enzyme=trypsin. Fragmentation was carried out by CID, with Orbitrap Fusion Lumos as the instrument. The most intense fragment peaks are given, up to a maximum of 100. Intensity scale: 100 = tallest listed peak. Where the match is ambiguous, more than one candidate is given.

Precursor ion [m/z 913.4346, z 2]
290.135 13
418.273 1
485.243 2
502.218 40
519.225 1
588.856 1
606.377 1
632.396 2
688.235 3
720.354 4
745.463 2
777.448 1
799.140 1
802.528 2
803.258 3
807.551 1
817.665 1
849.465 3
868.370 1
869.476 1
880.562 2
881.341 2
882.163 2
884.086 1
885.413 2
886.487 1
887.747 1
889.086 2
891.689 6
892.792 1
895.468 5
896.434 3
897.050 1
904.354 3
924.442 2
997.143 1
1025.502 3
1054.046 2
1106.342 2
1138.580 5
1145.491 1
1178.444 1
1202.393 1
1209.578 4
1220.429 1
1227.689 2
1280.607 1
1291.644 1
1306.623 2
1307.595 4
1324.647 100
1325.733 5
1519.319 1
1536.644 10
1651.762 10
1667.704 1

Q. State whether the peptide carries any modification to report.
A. Yes, record a TMT 6/10/11-plex tag on the N-terminus.

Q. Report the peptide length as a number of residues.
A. The peptide is 15 residues long.

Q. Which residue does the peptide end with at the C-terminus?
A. R = arginine.

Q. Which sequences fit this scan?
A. [TMT6plex]-GMTSNGFTIADPDDR (confident, 99%)

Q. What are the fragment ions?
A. {"290.14": "y2", "502.22": "y4", "1307.60": "y12", "720.35": "b5", "924.44": "b7", "1025.50": "b8", "1138.58": "b9", "1209.58": "b10", "1324.65": "b11", "1651.76": "b14", "885.41": "y8-NH3", "1306.62": "b11-H2O"}

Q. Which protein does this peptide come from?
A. RNA-binding protein RO60 (RO60, P10155), residues 500 to 514.